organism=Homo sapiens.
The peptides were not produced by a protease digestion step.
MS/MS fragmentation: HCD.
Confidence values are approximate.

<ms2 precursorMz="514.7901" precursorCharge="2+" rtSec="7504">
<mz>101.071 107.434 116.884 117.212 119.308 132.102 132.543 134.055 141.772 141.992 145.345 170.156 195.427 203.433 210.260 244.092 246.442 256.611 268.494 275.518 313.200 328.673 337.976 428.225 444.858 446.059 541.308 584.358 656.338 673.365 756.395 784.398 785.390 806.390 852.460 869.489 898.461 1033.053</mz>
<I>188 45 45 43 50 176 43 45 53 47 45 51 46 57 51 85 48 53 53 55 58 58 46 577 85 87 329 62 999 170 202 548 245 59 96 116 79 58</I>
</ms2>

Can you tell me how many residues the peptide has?
9 residues long.

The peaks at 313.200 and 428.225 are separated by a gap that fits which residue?
Observed 115.025, residue mass 115.027, matched to aspartate (D).

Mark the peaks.
656.34 -> b6, 428.23 -> b4, 784.40 -> b7, 541.31 -> b5, 101.07 -> immonium Q, 132.10 -> y1, 244.09 -> int(DQ), 313.20 -> b3, 328.67 -> b6²⁺

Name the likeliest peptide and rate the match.
- RGVDLDQLL (very strong)

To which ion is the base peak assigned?
The m/z 656.338 peak is b6, meaning the first 6 residues (RGVDLD), charge 1+.

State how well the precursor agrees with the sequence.
By calculation the m/z is 514.7904, which means an error of -0.5 ppm.

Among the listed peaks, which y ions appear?
y1.

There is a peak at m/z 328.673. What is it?
m/z 328.673 corresponds to b6²⁺, i.e. the first 6 residues (RGVDLD), charge 2+.